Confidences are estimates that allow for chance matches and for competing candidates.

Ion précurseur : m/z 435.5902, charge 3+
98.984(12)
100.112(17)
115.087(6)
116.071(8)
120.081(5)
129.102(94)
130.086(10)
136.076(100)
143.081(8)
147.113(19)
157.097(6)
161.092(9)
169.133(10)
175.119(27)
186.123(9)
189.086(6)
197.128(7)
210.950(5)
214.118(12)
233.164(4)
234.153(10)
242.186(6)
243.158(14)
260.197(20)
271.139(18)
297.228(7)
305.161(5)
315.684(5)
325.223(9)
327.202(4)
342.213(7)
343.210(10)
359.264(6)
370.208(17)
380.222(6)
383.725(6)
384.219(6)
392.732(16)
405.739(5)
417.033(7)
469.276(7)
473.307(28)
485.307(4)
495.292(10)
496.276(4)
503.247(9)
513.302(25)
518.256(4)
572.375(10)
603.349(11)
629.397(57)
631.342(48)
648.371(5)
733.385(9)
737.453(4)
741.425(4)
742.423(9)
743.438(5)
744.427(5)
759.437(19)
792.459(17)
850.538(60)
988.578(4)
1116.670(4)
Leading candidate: STKPVYGVNVLK
Probability: 0.99
Molecular formula: C60H101N15O17; Backbone bonds with an ion: 9 of 11; Protein: Thermosome subunit (ths, A0A2K5AQY0); Location: 473-484; Protein's organism: Candidatus Nitrosocaldus; Observed mass: 1303.749 Da; Order not fixed by the main ion series: S1-T2, P4-V5
Fragment matches:
- 129.102: y1-H2O
- 130.086: y1-NH3
- 136.076: imm(Y)
- 147.113: y1
- 161.092: a2
- 189.086: b2
- 242.186: y2-H2O
- 260.197: y2
- 271.139: int. GVN
- 325.223: int. KPV
- 327.202: int. TKP
- 359.264: y3
- 370.208: int. GVNV
- 473.307: y4
- 485.307: a5
- 495.292: b5-H2O
- 496.276: b5-NH3
- 513.302: b5
- 572.375: y5
- 629.397: y6
- 733.385: b7
- 792.459: y7
- 988.578: y9
- 1116.670: y10

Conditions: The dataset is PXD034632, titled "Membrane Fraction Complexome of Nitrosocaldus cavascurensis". Sampled organism(s): Candidatus Nitrosocaldus cavascurensis. Proteins were digested with trypsin. The instrument used was Q Exactive HF. Fragment peaks have been charge-reduced to 1+ wherever their charge could be determined.